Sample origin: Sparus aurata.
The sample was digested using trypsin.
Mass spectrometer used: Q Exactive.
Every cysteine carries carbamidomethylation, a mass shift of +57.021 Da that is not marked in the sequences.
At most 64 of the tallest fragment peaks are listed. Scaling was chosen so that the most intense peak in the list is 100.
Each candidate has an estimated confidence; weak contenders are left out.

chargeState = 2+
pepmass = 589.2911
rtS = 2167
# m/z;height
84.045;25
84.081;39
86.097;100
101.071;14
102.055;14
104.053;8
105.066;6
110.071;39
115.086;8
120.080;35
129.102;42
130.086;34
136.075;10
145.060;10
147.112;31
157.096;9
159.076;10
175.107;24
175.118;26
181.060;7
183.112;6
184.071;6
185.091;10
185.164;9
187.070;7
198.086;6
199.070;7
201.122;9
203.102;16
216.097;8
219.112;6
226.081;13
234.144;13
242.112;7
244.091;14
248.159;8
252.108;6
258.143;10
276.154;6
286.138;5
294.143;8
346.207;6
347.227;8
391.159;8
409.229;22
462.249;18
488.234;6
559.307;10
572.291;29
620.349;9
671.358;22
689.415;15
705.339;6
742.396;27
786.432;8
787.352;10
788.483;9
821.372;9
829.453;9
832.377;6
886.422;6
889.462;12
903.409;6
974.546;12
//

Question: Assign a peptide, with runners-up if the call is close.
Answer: GSGSFAVYPHR
Estimated probability: 99%

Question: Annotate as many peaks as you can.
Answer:
- 110.071: imm H
- 120.080: imm F
- 136.075: imm Y
- 145.060: b2
- 175.118: y1
- 184.071: b3-H2O
- 409.229: y3
- 572.291: y4
- 671.358: y5
- 742.396: y6
- 889.462: y7
Likely co-fragmented peptide: TTGEVVSGVVTK (2+, m/z 588.83): y1 147.112, b2 203.102, y2 248.159, y3 347.227, b5 488.234, y7 689.415, y8 788.483, y10 974.546